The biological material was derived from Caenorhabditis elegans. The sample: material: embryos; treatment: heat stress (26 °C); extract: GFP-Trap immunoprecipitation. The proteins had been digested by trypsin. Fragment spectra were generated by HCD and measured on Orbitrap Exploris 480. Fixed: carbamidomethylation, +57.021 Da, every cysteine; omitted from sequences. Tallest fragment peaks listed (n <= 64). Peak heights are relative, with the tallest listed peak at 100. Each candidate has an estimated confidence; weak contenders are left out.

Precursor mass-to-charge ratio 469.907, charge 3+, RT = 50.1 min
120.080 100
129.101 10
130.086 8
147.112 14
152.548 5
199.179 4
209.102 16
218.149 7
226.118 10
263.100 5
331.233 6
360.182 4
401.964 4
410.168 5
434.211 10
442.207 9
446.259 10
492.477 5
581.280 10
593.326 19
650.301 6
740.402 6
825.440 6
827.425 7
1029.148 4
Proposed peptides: {"AHPQFSFFDLAK": 0.99}
Molecular formula: C68H94N16O17
Share of listed intensity explained: 84%
Cleavages seen: 8 of 11
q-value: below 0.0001
Ion assignments:
ion	m/z
imm F	120.080
y1-H2O	129.101
y1-NH3	130.086
y1	147.112
b2	209.102
y2	218.149
PQ internal	226.118
FD internal	263.100
y3	331.233
FFD internal	410.168
b4	434.211
y4	446.259
b5	581.280
y5	593.326
b6-H2O	650.301
y7	827.425